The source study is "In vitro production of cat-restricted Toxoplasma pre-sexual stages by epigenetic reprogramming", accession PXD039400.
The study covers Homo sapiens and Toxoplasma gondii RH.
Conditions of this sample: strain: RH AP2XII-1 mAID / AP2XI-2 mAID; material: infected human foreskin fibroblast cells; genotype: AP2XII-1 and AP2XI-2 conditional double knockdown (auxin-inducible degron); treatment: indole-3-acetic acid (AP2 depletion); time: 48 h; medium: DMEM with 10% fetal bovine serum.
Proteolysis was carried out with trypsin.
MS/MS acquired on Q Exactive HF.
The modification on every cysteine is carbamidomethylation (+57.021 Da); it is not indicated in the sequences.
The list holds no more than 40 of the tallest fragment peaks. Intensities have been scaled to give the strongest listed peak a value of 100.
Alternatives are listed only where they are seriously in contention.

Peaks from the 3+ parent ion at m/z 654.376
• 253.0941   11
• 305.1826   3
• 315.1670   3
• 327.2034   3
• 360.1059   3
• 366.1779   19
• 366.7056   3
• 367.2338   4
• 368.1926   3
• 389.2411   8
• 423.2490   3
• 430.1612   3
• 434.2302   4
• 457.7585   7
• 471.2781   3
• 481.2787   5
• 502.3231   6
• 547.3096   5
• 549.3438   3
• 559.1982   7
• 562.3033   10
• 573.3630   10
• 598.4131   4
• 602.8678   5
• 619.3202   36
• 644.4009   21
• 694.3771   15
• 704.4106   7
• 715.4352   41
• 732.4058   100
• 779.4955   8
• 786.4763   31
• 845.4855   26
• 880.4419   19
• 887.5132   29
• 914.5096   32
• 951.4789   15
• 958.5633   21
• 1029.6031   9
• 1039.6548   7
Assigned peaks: 389.24 = y3+; 502.32 = y4+; 573.36 = y5+; 644.40 = y6+; 715.44 = y7+; 786.48 = y8+; 887.51 = y9+; 958.56 = y10+; 1029.60 = y11+; 253.09 = b2+; 366.18 = b3+; 562.30 = b5+; 619.32 = b6+; 732.41 = b7+; 366.71 = b7++; 845.49 = b8+; 423.25 = b8++; 471.28 = y10-NH3++; 914.51 = b9-H2O+; 457.76 = b9-H2O++; 704.41 = a7+; 315.17 = int(AATA); 327.20 = int(AAAL); 367.23 = int(LPVG)
First choice: DHLPVGLLSAATAAAALLEK (confident, 99%)
PTMs: none
Monoisotopic mass: 1960.0993 Da
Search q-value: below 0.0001
From protein: Uncharacterized protein (BN1205_045230, V4ZLT7)
Protein positions: 1421-1440
Precursor neutral mass: 1960.106 Da